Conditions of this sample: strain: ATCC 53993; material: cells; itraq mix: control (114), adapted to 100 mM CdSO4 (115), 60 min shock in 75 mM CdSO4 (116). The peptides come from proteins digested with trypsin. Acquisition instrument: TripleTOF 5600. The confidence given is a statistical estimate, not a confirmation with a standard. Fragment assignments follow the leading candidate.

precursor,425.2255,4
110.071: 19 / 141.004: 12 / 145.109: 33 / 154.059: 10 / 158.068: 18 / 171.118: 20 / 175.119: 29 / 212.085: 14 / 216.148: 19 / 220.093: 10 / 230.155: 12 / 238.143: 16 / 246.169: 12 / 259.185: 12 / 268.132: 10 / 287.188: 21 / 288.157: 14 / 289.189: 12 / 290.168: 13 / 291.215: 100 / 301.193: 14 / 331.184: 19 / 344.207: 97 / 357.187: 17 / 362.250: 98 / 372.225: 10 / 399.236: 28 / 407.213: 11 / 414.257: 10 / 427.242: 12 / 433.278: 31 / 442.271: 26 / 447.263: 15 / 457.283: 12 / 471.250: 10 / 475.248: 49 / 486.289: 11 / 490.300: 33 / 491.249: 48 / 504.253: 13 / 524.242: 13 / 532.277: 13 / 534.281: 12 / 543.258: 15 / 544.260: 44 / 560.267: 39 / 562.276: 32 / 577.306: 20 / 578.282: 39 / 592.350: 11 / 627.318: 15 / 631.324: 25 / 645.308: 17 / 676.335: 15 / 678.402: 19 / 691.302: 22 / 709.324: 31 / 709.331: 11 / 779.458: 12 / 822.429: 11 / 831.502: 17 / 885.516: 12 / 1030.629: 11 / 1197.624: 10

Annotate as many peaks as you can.
y1 (291.215), y6 (678.402), y7 (779.458), b1 (216.148), b2 (287.188), b3 (344.207), b4 (491.249), b5 (578.282), b6 (709.324), y9-H2O 2+ (486.289), b5-H2O (560.267)

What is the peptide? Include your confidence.
  (+144.10)-AAGM(+15.99)SMIPTSTGAAK(+144.10) | 98%

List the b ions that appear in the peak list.
b1, b2, b3, b4, b5 and b6.

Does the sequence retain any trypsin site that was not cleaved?
Zero.